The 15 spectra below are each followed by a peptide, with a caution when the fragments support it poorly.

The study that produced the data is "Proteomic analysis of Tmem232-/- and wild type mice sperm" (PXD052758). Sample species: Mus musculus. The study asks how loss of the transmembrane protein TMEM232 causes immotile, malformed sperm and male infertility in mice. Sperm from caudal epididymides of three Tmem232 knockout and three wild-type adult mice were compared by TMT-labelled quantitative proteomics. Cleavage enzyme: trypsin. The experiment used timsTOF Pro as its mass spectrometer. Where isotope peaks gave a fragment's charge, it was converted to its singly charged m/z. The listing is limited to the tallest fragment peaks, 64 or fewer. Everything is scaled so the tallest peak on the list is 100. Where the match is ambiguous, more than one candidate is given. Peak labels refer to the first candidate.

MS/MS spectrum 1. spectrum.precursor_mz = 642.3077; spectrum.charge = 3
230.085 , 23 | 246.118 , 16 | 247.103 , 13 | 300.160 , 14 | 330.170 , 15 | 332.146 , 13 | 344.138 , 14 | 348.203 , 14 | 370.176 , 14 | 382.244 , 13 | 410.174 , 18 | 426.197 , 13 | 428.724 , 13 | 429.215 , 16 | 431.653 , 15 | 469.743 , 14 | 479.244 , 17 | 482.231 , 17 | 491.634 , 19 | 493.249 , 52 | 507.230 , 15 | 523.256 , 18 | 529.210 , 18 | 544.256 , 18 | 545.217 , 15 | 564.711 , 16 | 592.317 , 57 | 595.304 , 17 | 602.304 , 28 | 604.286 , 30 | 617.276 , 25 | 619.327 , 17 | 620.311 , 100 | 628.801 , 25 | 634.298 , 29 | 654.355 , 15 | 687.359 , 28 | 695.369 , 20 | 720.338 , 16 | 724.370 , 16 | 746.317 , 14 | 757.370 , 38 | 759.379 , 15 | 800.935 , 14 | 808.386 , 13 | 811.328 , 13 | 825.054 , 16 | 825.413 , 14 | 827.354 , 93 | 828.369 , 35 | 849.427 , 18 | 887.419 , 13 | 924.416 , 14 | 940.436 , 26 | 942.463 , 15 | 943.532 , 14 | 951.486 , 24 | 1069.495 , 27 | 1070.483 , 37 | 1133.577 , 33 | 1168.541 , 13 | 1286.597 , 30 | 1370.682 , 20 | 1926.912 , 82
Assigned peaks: 827.354 y6, 940.436 y7, 1069.495 y8, 1168.541 y9, 410.174 b5, 507.230 b6, 620.311 b7, 757.370 b8, 428.724 b9++, 493.249 b10++, 602.304 b7-H2O, 592.317 a7, 348.203 int(PLH)
Best hit: HGGSAPLHVELPTC[Carbamidomethyl]MYR
Chance of being right: 90%

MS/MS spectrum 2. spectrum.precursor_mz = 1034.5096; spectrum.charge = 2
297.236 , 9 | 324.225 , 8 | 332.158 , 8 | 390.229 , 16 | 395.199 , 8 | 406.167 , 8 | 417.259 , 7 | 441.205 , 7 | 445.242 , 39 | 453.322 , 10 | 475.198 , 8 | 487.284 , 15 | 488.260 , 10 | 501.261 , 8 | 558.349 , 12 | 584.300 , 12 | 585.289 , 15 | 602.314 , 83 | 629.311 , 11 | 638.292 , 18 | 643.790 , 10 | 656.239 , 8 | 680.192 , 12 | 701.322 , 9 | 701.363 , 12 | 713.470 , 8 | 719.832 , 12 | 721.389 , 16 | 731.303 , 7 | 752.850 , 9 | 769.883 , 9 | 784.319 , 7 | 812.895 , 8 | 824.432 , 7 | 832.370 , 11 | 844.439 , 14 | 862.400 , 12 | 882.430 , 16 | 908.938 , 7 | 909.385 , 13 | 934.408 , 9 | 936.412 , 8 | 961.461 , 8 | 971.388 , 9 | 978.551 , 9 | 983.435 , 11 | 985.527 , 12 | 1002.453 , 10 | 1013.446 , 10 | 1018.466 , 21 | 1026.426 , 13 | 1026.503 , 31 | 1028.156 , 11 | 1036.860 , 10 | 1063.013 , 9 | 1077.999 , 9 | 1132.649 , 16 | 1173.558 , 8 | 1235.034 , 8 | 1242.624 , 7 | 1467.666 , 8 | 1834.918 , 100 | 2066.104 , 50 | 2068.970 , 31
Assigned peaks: 390.229 y4, 602.314 y6, 844.439 y8, 332.158 b3, 445.242 b4, 721.389 b6, 584.300 y6-H2O, 585.289 y6-NH3, 908.938 y16-NH3++, 324.225 int(PLL)
Best hit: FSPLLYC[Carbamidomethyl]QSQELPN[Deamidated]GSVK
Chance of being right: 40%

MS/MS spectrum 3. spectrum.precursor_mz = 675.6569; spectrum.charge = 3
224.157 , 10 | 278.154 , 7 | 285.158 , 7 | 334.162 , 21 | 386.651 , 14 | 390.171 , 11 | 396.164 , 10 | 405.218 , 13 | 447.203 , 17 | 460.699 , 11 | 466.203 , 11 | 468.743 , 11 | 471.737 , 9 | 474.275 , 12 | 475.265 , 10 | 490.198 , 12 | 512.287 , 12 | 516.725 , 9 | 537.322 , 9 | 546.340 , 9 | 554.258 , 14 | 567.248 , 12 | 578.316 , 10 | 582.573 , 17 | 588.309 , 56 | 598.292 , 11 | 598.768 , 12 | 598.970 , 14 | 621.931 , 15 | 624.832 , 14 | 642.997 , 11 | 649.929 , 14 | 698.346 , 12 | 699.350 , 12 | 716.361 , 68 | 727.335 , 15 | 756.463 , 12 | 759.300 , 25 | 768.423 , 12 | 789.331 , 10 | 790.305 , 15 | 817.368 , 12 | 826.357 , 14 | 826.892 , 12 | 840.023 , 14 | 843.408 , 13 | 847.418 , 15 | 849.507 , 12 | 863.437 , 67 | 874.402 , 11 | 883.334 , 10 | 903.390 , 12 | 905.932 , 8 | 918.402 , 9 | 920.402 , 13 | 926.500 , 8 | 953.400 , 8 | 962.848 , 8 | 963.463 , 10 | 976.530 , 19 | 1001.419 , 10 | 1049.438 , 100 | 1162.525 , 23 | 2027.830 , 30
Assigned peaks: 474.275 y4, 588.309 y5, 716.361 y6, 863.437 y7, 976.530 y8, 490.198 b4, 920.402 b8, 460.699 b8++, 1049.438 b9, 1162.525 b10, 698.346 y6-H2O, 699.350 y6-NH3, 874.402 y15-H2O++, 790.305 b7-NH3, 903.390 b8-NH3
Best hit: MKDDTESLEIFQNEVAR
Chance of being right: 90%

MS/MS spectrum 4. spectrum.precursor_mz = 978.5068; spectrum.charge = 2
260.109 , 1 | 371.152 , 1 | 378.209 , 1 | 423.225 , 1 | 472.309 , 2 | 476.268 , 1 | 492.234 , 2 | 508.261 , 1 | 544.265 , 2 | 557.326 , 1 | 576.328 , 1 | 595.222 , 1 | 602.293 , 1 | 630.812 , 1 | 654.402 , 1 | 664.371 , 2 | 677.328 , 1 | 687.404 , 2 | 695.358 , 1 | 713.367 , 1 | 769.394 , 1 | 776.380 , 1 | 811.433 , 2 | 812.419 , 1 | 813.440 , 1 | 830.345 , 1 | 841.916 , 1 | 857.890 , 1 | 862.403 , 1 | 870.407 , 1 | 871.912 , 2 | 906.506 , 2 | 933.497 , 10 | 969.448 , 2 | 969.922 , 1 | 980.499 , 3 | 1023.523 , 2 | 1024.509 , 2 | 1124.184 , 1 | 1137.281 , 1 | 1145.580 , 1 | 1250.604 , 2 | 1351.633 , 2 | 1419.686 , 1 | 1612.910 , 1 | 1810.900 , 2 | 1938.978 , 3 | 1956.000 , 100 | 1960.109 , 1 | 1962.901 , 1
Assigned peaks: 423.225 y3, 664.371 y5, 811.433 y6, 1023.523 y8, 769.394 y14++, 933.497 b9, 1145.580 b11
Best hit: YVRPGGGFVPN[Deamidated]FQLFEK
Chance of being right: 75%

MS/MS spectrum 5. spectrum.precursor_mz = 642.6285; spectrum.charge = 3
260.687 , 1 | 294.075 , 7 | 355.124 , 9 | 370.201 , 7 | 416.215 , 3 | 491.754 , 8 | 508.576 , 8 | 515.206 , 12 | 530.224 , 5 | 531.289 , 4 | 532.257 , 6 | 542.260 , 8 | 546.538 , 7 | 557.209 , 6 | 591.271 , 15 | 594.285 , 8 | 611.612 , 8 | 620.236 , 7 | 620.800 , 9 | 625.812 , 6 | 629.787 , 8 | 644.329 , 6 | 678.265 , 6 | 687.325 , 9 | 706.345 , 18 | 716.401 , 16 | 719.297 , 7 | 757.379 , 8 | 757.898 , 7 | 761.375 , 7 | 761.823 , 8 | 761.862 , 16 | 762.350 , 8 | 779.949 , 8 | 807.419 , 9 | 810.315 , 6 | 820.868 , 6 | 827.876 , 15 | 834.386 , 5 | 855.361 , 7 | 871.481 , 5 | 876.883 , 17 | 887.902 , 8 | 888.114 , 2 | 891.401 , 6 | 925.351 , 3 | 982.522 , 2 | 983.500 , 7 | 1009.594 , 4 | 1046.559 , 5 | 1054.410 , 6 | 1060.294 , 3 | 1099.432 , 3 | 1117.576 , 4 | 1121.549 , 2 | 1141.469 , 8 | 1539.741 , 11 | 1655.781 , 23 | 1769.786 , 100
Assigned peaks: 531.289 y4, 716.401 y6, 982.522 y8, 491.754 y8++, 706.345 y11++, 1539.741 y12, 827.876 y13++, 1769.786 y14, 515.206 b5, 761.375 y12-H2O++, 761.862 y12-NH3++, 876.883 y14-NH3++
Best hit: GVDDQENWHEGKENIR
Chance of being right: 85%

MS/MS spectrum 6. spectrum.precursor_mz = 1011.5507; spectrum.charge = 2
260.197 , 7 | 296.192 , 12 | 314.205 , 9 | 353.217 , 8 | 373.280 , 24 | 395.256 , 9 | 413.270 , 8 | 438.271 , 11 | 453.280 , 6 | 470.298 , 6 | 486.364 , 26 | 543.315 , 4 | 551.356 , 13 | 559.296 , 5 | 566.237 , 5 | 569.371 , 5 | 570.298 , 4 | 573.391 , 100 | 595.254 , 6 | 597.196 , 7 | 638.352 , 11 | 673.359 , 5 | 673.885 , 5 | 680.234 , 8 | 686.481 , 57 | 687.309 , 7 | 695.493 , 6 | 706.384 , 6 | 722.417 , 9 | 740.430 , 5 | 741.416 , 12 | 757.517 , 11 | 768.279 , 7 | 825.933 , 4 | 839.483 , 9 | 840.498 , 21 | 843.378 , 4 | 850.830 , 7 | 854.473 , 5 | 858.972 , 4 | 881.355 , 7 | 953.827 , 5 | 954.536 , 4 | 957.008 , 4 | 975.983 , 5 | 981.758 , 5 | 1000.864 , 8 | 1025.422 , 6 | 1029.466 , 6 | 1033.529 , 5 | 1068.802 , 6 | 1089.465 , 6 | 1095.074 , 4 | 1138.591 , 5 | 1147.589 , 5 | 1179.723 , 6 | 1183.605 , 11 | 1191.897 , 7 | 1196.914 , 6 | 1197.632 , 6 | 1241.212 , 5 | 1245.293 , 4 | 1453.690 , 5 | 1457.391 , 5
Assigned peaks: 260.197 y2, 373.280 y3, 486.364 y4, 573.391 y5, 686.481 y6, 757.517 y7, 1183.605 y11, 314.205 b3, 413.270 b4, 470.298 b5, 569.371 b6, 740.430 b8, 839.483 b9, 296.192 b3-H2O, 551.356 b6-H2O, 722.417 b8-H2O
Best hit: ITVVGVGNVGM[Oxidation]AC[Trioxidation]AISILLK
Chance of being right: 85%

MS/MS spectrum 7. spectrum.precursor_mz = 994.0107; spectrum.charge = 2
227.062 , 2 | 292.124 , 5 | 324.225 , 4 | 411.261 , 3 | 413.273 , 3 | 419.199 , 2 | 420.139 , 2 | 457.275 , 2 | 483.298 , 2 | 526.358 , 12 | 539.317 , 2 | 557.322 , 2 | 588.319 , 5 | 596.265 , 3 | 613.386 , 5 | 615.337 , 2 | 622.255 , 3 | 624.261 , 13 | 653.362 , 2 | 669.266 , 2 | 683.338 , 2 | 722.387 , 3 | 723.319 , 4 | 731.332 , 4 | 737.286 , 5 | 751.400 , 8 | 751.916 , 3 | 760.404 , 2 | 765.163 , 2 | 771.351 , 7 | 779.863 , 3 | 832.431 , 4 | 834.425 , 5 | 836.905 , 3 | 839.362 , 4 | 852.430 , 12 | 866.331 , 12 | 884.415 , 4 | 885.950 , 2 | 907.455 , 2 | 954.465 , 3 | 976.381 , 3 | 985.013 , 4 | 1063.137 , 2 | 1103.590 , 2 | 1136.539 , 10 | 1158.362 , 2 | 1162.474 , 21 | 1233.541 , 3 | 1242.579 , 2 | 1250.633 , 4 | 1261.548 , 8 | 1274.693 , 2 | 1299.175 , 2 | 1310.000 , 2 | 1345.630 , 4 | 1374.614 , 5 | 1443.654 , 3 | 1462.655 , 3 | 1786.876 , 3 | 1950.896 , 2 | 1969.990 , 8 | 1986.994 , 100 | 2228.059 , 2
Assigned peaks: 526.358 y5, 613.386 y6, 737.286 b7, 866.331 b8, 1162.474 b11, 1261.548 b12, 1374.614 b13, 731.332 b14++, 779.863 b15++, 1443.654 b14-H2O, 771.351 b15-NH3++, 884.415 b17-NH3++, 1233.541 a12, 985.013 precursor-H2O++, 324.225 int(PLI), 411.261 int(LSPL), 622.255 int(PSGHDQ)
Best hit: DPSGHDQEPQAVLSPLIAI
Chance of being right: 90%

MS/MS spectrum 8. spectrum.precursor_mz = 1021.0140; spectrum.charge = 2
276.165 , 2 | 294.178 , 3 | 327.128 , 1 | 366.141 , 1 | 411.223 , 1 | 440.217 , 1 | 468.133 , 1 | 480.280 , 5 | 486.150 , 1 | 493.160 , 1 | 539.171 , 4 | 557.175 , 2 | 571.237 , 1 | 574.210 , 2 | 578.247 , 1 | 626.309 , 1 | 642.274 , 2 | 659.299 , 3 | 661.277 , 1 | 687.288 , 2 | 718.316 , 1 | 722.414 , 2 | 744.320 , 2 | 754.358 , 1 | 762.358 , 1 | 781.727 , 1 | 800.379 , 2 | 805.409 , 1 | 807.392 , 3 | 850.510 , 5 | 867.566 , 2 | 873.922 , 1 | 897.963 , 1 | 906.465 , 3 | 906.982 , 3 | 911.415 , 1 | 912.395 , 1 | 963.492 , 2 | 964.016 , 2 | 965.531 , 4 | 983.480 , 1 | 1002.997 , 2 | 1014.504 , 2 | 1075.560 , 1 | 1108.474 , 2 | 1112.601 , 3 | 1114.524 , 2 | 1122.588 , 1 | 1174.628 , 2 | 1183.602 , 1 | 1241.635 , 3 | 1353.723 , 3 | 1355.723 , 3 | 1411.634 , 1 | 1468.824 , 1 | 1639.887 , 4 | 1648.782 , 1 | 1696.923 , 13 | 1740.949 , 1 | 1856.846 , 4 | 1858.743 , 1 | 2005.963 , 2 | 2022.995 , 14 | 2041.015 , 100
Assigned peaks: 294.178 y2, 480.280 y4, 722.414 y6, 850.510 y7, 965.531 y8, 1112.601 y9, 1241.635 y10, 1639.887 y14, 1696.923 y15, 906.465 y16++, 963.492 y17++, 574.210 b6, 687.288 b7, 800.379 b8, 1648.782 b15, 897.963 y16-NH3++, 486.150 b5-NH3, 557.175 b6-NH3, 911.415 b9-H2O, 912.395 b9-NH3, 659.299 a7, 2041.015 precursor
Best hit: DNN[Deamidated]GTALLEFDKELSVFK
Chance of being right: 98%

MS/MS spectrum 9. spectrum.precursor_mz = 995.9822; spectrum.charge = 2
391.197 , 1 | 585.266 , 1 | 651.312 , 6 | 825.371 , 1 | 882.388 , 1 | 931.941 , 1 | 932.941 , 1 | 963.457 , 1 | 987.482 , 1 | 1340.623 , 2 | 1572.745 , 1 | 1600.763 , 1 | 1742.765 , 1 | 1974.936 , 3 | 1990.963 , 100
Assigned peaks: 391.197 y3, 651.312 y5, 963.457 y8, 1340.623 b13, 1600.763 b15, 1742.765 b16-H2O, 1572.745 a15
Best hit: LTASSTC[Carbamidomethyl]GLHSPQPYC[Carbamidomethyl]IV
Chance of being right: 60%

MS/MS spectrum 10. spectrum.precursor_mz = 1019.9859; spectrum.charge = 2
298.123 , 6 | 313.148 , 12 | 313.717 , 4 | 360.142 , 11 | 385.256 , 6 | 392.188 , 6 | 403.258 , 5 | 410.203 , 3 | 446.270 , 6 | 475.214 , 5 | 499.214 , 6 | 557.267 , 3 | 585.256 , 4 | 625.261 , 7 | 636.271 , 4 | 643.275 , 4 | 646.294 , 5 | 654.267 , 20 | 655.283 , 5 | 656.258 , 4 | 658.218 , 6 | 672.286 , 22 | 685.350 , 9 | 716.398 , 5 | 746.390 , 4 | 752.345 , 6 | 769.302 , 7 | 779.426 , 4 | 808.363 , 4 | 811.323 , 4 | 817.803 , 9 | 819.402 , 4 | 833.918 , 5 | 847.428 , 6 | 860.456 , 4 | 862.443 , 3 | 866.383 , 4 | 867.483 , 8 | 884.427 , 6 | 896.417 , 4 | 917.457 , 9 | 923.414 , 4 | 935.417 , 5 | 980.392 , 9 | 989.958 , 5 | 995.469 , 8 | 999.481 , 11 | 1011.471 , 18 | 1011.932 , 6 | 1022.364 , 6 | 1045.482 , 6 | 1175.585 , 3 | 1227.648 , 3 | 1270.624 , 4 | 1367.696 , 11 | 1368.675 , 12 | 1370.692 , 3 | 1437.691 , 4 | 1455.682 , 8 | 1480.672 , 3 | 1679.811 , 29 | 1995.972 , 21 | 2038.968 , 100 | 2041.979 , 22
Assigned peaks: 446.270 y3, 746.390 y5, 917.457 y7, 1270.624 y11, 1679.811 y15, 360.142 b4, 585.256 b6, 672.286 b7, 866.383 b9, 923.414 b10, 1437.691 y13-NH3, 557.267 a6, 1011.471 precursor-NH3++, 2038.968 precursor, 313.148 int(QSP), 410.203 int(PQSP)
Best hit: GSQSPQSPPGAQGNWNQK[Carbamyl]K
Chance of being right: 30%
Could also be: GSQSPQSPPGAQGNWNQKK[Carbamyl] - 10%
Same sequence; the site is what is uncertain.

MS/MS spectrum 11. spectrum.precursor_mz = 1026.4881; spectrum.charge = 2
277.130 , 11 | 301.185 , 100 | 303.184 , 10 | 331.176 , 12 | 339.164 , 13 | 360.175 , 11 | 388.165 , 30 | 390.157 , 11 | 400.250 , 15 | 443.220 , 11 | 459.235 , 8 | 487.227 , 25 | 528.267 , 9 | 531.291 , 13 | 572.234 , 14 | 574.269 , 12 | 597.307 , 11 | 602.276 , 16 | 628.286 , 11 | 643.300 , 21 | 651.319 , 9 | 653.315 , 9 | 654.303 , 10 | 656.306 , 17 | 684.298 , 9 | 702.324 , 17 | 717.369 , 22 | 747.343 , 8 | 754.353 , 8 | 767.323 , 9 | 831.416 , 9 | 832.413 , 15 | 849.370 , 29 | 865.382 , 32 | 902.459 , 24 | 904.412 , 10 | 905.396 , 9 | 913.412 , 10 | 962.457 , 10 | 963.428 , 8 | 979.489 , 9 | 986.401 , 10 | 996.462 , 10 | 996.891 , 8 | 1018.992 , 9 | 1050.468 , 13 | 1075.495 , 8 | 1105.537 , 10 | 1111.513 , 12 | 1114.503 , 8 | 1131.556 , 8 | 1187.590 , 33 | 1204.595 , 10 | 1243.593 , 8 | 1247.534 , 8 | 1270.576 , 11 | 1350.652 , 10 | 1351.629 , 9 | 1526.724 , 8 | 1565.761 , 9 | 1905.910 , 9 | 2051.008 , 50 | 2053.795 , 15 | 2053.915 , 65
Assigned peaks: 301.185 y3, 400.250 y4, 531.291 y5, 717.369 y6, 831.416 y7, 902.459 y8, 1187.590 y11, 1350.652 y12, 1565.761 y14, 962.457 y17++, 388.165 b4, 487.227 b5, 574.269 b6, 702.324 b7, 865.382 b8, 1905.910 y17-H2O, 904.412 b9-H2O, 905.396 b9-NH3, 459.235 a5
Best hit: GAMQVSQYGDLANWMVPGK
Chance of being right: 99%

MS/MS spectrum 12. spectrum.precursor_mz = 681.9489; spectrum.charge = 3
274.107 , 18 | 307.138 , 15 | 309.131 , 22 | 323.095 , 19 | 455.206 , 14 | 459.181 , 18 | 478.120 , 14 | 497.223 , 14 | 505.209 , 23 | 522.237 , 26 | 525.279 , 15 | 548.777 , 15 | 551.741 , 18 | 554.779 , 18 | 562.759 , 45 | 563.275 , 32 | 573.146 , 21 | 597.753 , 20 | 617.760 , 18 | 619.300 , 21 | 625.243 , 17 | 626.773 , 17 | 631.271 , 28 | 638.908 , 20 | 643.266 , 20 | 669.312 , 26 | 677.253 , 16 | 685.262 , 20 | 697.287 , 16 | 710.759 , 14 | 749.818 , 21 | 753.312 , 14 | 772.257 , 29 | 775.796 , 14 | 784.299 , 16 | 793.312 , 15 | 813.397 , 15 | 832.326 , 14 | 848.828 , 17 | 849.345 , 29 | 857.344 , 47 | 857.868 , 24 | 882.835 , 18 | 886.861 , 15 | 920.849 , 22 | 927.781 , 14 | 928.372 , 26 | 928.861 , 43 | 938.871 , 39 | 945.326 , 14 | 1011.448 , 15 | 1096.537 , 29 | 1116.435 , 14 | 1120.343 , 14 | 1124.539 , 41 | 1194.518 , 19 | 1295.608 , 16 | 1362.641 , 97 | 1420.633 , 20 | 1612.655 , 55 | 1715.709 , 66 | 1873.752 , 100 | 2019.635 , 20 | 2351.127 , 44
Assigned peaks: 307.138 y2, 522.237 y4, 813.397 y6, 1194.518 y9, 597.753 y9++, 749.818 y12++, 1612.655 y13, 857.344 y14++, 1873.752 y15, 793.312 b7, 1116.435 b10, 505.209 y4-NH3, 617.760 y10-NH3++, 697.287 y11-H2O++, 848.828 y14-NH3++, 928.372 y15-H2O++, 928.861 y15-NH3++, 832.326 b8-H2O, 753.312 b13-NH3++
Best hit: GLC[Carbamidomethyl]TNSC[Carbamidomethyl]GHEDKYTNC[Carbamidomethyl]K
Chance of being right: 99%

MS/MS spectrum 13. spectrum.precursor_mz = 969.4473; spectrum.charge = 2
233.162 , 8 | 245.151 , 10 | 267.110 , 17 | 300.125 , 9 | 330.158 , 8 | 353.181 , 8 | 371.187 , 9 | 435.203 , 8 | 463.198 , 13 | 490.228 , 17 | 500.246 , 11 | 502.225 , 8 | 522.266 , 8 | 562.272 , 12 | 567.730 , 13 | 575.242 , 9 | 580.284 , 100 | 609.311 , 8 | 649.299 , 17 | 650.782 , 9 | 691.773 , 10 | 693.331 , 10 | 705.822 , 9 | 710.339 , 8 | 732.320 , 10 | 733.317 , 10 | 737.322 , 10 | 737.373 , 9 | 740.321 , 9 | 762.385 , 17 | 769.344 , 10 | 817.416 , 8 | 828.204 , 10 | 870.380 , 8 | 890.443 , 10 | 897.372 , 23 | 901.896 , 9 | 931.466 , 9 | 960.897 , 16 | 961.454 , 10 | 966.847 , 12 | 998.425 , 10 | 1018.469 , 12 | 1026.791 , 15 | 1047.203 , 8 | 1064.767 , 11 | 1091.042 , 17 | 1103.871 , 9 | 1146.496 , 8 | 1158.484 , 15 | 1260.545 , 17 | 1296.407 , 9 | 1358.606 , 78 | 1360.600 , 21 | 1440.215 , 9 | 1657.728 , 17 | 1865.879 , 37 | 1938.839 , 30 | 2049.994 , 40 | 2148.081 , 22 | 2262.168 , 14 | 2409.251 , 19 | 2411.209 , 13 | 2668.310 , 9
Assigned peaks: 580.284 y5, 490.228 b4, 897.372 b7, 998.425 b8, 1358.606 b11, 1657.728 b14, 463.198 int(PAMY)
Best hit: M[Oxidation]TQIMFETFNVPAMYV
Chance of being right: 70%

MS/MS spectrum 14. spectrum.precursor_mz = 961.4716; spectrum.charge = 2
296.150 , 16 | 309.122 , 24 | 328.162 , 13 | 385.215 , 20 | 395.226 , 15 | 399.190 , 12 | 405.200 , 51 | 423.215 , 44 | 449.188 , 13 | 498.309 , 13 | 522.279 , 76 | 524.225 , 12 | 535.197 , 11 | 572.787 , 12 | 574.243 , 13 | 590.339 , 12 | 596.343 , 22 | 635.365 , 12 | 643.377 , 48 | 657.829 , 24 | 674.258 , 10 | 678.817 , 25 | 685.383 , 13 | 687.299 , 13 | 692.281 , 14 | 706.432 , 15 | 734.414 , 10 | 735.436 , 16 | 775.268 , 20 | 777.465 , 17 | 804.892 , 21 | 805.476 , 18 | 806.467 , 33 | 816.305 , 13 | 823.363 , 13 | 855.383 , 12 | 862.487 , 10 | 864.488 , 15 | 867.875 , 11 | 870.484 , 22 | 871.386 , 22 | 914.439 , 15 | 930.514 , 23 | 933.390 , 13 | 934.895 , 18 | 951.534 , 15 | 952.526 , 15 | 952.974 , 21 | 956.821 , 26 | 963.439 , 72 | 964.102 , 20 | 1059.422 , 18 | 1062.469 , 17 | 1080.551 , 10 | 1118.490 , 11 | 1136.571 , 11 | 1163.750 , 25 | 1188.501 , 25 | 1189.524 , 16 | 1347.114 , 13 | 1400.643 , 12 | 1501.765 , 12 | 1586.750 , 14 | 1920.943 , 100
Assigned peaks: 1188.501 y10, 1400.643 y12, 423.215 b3, 522.279 b4, 635.365 b5, 805.476 b7, 862.487 b8, 405.200 b3-H2O, 296.150 a2, 498.309 int(WVVI)
Best hit: HWVVIVAGSN[Deamidated]GWYNYR
Chance of being right: 50%

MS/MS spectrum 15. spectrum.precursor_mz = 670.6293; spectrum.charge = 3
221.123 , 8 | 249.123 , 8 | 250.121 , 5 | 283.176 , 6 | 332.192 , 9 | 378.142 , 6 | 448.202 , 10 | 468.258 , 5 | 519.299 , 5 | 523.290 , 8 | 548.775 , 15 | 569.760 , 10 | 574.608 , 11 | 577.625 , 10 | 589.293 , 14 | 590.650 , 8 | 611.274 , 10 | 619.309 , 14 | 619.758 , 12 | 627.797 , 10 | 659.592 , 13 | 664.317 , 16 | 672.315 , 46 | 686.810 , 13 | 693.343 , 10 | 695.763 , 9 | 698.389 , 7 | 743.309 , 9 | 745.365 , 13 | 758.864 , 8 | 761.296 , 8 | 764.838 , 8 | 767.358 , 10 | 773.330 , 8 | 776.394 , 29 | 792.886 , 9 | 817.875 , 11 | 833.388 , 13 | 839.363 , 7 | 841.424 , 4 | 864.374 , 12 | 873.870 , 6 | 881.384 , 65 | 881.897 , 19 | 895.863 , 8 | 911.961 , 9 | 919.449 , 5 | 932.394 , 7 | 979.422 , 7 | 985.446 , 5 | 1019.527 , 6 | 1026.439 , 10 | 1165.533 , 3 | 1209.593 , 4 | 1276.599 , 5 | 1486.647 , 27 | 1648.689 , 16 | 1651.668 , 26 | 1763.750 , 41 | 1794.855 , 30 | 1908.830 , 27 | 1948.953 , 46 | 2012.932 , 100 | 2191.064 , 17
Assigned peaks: 569.760 y9++, 743.309 y12++, 1648.689 y13, 881.384 y14++, 1908.830 y15, 249.123 b2, 839.363 b13++, 932.394 b15++
Best hit: TFLYSEMC[Carbamidomethyl]NKN[Deamidated]KC[Carbamidomethyl]GEK
Chance of being right: 40%
Could also be: TFLYSEMC[Carbamidomethyl]N[Deamidated]KNKC[Carbamidomethyl]GEK - 30%
Same sequence; the site is what is uncertain.